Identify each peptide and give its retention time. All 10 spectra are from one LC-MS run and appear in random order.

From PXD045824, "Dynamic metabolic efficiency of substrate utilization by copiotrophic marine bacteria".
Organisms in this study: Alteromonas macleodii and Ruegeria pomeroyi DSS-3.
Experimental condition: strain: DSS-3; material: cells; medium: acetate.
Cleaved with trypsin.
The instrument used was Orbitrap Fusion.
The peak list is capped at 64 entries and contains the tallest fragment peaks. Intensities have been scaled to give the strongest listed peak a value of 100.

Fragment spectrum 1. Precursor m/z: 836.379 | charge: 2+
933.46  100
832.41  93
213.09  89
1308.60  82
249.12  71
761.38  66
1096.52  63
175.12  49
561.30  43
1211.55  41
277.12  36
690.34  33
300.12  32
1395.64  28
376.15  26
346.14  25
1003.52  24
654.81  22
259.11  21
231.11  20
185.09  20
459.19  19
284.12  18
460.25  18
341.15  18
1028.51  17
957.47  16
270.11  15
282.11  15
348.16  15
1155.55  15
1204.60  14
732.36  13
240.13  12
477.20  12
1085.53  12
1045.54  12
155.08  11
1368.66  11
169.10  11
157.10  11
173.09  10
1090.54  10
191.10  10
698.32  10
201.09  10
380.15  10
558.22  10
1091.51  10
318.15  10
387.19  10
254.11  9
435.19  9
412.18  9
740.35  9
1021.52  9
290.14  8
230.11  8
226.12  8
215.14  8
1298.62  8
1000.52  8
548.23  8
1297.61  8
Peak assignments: y9 (933.46), y8 (832.41), PD internal (213.09), y12 (1308.60), a2 (249.12), y7 (761.38), y10 (1096.52), y1 (175.12), y5 (561.30), y11 (1211.55), b2 (277.12), y6 (690.34), SPD internal (300.12), y13 (1395.64), PDY internal (376.15), b3-H2O (346.14), y12^2 (654.81), b2-H2O (259.11), SP internal (185.09), y4 (460.25), SPD-H2O internal (282.11), PDYT internal (477.20), TA-H2O internal (155.08), SP-CO internal (157.10), TA internal (173.09), y13^2 (698.32), AE internal (201.09), b5-H2O (558.22), TGLD internal (387.19), y2 (290.14), PDYTA internal (548.23)
Proposed sequence: EFSPDYTAAETGLDR (firm, 99%)
Elution time: 82.3 minutes

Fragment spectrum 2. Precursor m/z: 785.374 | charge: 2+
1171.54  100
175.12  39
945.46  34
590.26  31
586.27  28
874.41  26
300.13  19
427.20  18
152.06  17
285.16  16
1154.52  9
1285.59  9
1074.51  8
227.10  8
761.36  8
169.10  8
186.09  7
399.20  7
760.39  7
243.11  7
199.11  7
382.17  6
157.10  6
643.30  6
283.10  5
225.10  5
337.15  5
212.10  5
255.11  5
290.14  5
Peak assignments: y10 (1171.54), y1 (175.12), y8 (945.46), y4 (590.26), y10^2 (586.27), y7 (874.41), GQN internal (300.13), y3 (427.20), b3 (285.16), y10-NH3 (1154.52), y11 (1285.59), y9 (1074.51), PE internal (227.10), GQ internal (186.09), b4 (399.20), y6 (760.39), QN internal (243.11), PE-CO internal (199.11), b4-NH3 (382.17), b2 (157.10), y11^2 (643.30), NP internal (212.10), y2 (290.14)
Proposed sequence: VGQNPEANAVYHDR (firm, 99%)
Elution time: 45.9 minutes

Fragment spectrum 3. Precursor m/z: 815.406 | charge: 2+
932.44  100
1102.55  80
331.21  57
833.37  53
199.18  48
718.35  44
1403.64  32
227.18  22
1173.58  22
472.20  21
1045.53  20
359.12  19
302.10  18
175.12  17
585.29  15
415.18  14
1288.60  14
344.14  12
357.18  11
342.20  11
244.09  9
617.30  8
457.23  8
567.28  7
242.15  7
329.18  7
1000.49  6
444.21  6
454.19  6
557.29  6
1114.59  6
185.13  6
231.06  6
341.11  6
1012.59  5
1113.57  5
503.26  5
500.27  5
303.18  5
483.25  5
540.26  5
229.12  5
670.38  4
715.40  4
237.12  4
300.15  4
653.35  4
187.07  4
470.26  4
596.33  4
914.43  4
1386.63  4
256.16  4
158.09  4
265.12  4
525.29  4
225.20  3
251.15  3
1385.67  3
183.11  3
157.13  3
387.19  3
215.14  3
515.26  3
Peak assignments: y9 (932.44), y11 (1102.55), y3 (331.21), y8 (833.37), a2 (199.18), y7 (718.35), y14 (1403.64), b2 (227.18), y12 (1173.58), y10 (1045.53), DDAG internal (359.12), DDA internal (302.10), y1 (175.12), b6 (585.29), LDDA internal (415.18), y13 (1288.60), LDD internal (344.14), DAGI internal (357.18), b3 (342.20), DAG internal (244.09), y6 (617.30), b4 (457.23), b6-H2O (567.28), AGI internal (242.15), a6 (557.29), DD internal (231.06), y5 (503.26), LD internal (229.12), DA internal (187.07), y9-H2O (914.43), y1-NH3 (158.09)
Proposed sequence: LLDDAGIVDTNGDGVR (firm, 99%)
Elution time: 80.4 minutes

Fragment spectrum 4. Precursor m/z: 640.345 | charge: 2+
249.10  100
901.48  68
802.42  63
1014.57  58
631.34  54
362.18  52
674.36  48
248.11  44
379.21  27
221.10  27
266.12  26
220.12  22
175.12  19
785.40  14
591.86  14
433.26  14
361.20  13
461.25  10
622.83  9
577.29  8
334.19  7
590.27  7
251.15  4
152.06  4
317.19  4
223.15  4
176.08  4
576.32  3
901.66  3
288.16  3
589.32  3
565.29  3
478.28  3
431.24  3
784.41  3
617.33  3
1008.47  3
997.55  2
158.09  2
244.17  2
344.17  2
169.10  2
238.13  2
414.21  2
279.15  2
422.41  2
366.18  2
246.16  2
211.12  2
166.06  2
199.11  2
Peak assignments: b2-NH3 (249.10), y9 (901.48), y8 (802.42), y10 (1014.57), parent-H2O^2 (631.34), b3-NH3 (362.18), y7 (674.36), b2-H2O (248.11), b3 (379.21), b2 (266.12), y1 (175.12), y8-NH3 (785.40), b3-H2O (361.20), b4-NH3 (461.25), HL internal (251.15), y3 (317.19), HL-CO internal (223.15), y11^2 (576.32), b5-NH3 (589.32), b4 (478.28), y4 (431.24), y8-H2O (784.41), y6 (617.33), y1-NH3 (158.09), a2 (238.13), y4-NH3 (414.21), y2 (246.16)
Proposed sequence: QHLVQGSVNAAR (firm, 99%)
Elution time: 38.4 minutes

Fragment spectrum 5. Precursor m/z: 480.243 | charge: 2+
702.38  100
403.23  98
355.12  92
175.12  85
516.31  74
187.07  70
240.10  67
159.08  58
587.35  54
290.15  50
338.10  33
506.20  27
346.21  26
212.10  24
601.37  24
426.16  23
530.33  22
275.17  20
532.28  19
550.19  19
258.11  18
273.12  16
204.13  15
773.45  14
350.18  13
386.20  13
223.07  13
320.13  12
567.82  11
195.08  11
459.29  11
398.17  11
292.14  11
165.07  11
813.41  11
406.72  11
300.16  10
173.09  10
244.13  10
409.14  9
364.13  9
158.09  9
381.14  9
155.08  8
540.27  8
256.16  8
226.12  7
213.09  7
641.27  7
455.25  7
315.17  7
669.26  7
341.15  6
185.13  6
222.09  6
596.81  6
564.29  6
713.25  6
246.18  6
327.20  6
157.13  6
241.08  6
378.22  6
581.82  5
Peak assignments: y6 (702.38), y3 (403.23), b3-H2O (355.12), y1 (175.12), y4 (516.31), b2-H2O (240.10), y5 (587.35), y2 (290.15), b4-H2O (426.16), b2 (258.11), y2-NH3 (273.12), y3-NH3 (386.20), y7-NH3 (813.41), y7-H2O^2 (406.72), DAL internal (300.16), y1-NH3 (158.09), AL internal (185.13), AL-CO internal (157.13), b2-NH3 (241.08)
Proposed sequence: EQDALIDR (firm, 99%)
Another precursor seems to contribute: DAATAAIAAGK, charge 2, m/z 480.26; its peaks: b2 (187.07), y2 (204.13), y3 (275.17), y4 (346.21), y5 (459.29), y6 (530.33), y7 (601.37), y9 (773.45)
Elution time: 47.9 minutes

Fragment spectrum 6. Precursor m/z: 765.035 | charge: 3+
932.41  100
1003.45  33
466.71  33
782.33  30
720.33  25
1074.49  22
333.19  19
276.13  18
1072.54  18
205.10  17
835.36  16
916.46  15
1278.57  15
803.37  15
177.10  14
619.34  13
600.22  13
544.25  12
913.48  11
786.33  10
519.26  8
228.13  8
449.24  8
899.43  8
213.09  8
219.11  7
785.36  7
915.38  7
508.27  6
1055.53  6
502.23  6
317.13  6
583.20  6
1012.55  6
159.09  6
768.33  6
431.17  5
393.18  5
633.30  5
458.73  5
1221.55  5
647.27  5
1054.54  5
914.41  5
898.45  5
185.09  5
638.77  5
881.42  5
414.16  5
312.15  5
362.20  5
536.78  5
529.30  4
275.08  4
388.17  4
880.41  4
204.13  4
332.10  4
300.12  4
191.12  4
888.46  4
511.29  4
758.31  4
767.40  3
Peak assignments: y8 (932.41), y9 (1003.45), y8^2 (466.71), y6 (720.33), y10 (1074.49), y2 (333.19), GFA internal (276.13), b11 (1072.54), GF internal (205.10), y7 (835.36), b9 (916.46), y12 (1278.57), b8 (803.37), GF-CO internal (177.10), PDSNGE internal (600.22), b5 (544.25), y4 (519.26), b2 (228.13), b9-NH3 (899.43), PD internal (213.09), FA internal (219.11), b8-H2O (785.36), y8-NH3 (915.38), y9^2 (502.23), C[Carbamidomethyl]GV internal (317.13), imm W (159.09), NC[Carbamidomethyl]GV internal (431.17), y5 (633.30), y11 (1221.55), b11-H2O (1054.54), b9-H2O (898.45), PD-CO internal (185.09), PDSN internal (414.16), NC[Carbamidomethyl] internal (275.08), b3 (388.17), NC[Carbamidomethyl]G internal (332.10), PDS internal (300.12), FA-CO internal (191.12), a9 (888.46)
Proposed sequence: LNC[Carbamidomethyl]GVTTGLVGFAAPDSNGEWK (firm, 99%)
Elution time: 107.7 minutes

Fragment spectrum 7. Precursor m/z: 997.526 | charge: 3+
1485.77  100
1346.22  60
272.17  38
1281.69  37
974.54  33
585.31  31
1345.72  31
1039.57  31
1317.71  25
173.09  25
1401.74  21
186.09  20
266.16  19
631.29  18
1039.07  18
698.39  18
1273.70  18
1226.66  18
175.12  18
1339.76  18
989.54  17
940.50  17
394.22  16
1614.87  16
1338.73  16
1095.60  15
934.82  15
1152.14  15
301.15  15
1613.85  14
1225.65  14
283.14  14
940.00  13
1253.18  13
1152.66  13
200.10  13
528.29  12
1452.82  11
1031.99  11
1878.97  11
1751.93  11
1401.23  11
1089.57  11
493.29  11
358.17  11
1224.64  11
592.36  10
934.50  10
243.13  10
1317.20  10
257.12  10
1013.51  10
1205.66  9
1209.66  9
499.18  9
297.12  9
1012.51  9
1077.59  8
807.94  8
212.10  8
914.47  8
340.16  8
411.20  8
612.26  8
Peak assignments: y14 (1485.77), y27^2 iso1 (1346.22), y25^2 (1281.69), y9 (974.54), y6 (585.31), y27^2 (1345.72), y20^2 iso1 (1039.57), y26^2 iso1 (1317.71), b2 (173.09), y28-NH3^2 iso1 (1401.74), QG internal (186.09), HK internal (266.16), y20^2 (1039.07), y7 (698.39), y12 (1273.70), y1 (175.12), y19^2 (989.54), y18^2 iso1 (940.50), GAHK internal (394.22), y21^2 (1095.60), y22^2 (1152.14), b3 (301.15), y15 (1613.85), b3-H2O (283.14), y18^2 (940.00), y24^2 (1253.18), AQ internal (200.10), y5 (528.29), y18 (1878.97), y28-NH3^2 (1401.23), y10 (1089.57), b4 (358.17), y26^2 (1317.20), AQG internal (257.12), b11 (1013.51), y23^2 (1209.66), PN internal (212.10), b10 (914.47), b4-H2O (340.16), b5-H2O (411.20)
Proposed sequence: TAQGAGSDLIVVGAHKPDLADYLLGPNAAR (firm, 99%)
Elution time: 111.5 minutes

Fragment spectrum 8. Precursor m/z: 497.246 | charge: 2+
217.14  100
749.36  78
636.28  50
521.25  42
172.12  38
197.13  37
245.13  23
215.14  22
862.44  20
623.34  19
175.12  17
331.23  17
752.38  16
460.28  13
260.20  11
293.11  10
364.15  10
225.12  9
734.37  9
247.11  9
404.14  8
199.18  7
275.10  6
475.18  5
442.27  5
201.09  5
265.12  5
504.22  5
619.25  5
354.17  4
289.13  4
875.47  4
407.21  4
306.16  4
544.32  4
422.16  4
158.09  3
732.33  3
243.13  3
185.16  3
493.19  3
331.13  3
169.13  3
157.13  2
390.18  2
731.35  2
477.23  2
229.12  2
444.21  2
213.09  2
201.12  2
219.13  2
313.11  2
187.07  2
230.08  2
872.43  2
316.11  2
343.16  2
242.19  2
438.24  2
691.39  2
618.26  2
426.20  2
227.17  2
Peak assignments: a2 (217.14), y6 (749.36), y5 (636.28), y4 (521.25), b2 (245.13), y7 (862.44), y1 (175.12), LI-CO internal (199.18), y4-NH3 (504.22), y5-NH3 (619.25), y2-NH3 (289.13), y3 (407.21), y2 (306.16), y1-NH3 (158.09), y6-NH3 (732.33), DNT internal (331.13), y3-NH3 (390.18), y6-H2O (731.35), ID internal (229.12), IDNT internal (444.21), ID-CO internal (201.12), DNT-H2O internal (313.11), DN internal (230.08), IDN internal (343.16), y5-H2O (618.26), LI internal (227.17)
Proposed sequence: MLIDNTMR (firm, 99%)
Elution time: 65.9 minutes

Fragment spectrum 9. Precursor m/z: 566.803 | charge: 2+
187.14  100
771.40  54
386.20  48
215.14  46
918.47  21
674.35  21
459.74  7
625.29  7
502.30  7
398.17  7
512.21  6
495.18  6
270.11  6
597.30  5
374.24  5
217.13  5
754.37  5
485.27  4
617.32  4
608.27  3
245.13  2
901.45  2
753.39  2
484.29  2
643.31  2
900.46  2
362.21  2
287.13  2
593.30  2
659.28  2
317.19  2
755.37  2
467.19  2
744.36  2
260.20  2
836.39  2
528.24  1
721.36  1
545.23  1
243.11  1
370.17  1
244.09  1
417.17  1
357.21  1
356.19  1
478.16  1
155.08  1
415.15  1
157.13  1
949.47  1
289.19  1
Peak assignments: a2 (187.14), y7 (771.40), y7^2 (386.20), b2 (215.14), y8 (918.47), y6 (674.35), y8^2 (459.74), PGDQNL internal (625.29), y4 (502.30), PGDQ internal (398.17), PGDQN internal (512.21), PGD internal (270.11), y3 (374.24), FP-CO internal (217.13), y7-NH3 (754.37), y4-NH3 (485.27), y5 (617.32), FP internal (245.13), y8-NH3 (901.45), y7-H2O (753.39), y4-H2O (484.29), y8-H2O (900.46), b3 (362.21), y2 (260.20), QN internal (243.11), DQ internal (244.09), FPGD internal (417.17), y3-NH3 (357.21), QNL internal (356.19), PG internal (155.08)
Proposed sequence: TIFPGDQNLK (firm, 99%)
Elution time: 70.4 minutes

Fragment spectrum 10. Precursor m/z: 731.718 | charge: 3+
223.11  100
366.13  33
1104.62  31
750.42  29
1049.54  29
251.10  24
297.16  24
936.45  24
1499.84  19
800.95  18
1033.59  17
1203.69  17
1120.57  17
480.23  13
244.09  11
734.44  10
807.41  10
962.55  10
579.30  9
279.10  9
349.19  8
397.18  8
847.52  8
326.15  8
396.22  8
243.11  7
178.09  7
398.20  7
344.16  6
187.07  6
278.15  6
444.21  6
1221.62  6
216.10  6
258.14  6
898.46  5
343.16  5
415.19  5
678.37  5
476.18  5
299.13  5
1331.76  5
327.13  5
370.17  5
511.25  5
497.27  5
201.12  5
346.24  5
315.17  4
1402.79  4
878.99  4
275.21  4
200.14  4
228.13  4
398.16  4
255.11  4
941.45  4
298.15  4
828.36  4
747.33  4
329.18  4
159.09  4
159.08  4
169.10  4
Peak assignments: a2 (223.11), b3 (366.13), y11 (1104.62), y15^2 (750.42), b2 (251.10), PAQ internal (297.16), y15 (1499.84), y16^2 (800.95), y10 (1033.59), y12 (1203.69), DAG internal (244.09), y7 (734.44), y9 (962.55), YD internal (279.10), y8 (847.52), PAQV internal (396.22), TPAQ internal (398.20), DA internal (187.07), GVT internal (258.14), DAGV internal (343.16), b5-H2O (476.18), y13 (1331.76), VT internal (201.12), y3 (346.24), y14 (1402.79), y18^2 (878.99), y2 (275.21), AK internal (200.14), QV internal (228.13), AGVT internal (329.18), DA-CO internal (159.08), PA internal (169.10)
Proposed sequence: SYDAGVTPAQVAADISTSLAKK (firm, 99%)
Elution time: 117.8 minutes